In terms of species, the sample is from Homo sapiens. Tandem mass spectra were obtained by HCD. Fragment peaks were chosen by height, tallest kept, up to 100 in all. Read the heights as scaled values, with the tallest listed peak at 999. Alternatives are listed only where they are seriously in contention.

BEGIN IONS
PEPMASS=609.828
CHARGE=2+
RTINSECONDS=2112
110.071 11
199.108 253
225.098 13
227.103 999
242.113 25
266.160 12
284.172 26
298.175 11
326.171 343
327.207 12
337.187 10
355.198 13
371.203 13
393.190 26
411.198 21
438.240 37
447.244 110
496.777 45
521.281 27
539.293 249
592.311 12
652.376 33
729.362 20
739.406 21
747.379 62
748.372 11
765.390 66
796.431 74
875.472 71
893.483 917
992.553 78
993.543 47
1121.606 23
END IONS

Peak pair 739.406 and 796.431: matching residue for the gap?
It works out to 57.025, which fits glycine (G) (residue mass 57.021).

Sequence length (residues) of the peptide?
It contains 12 residues.

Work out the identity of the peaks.
284.172 y(2) +HK, 371.203 y(3) +S, 539.293 y(5) +PA, 652.376 y(6) +L, 739.406 y(7) +S, 796.431 y(8) +G, 893.483 y(9) +P, 447.244 y(9)++, 992.553 y(10) +V, 496.777 y(10)++, 227.103 b(2) +PE, 326.171 b(3) +V, 266.160 y(2)-H2O, 521.281 y(5)-H2O, 875.472 y(9)-H2O, 438.240 y(9)-H2O++, 199.108 a(2), 298.175 a(3), 225.098 SH internal, 242.113 PGS internal, 355.198 PGSL internal, 393.190 PASH internal, 110.071 immonium H

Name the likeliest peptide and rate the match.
{"PEVPGSLPASHK": "99%"}

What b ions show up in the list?
b2 and b3.

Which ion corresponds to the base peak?
Peak m/z 227.103 -> b(2): the first 2 residues (PE), charge 1+.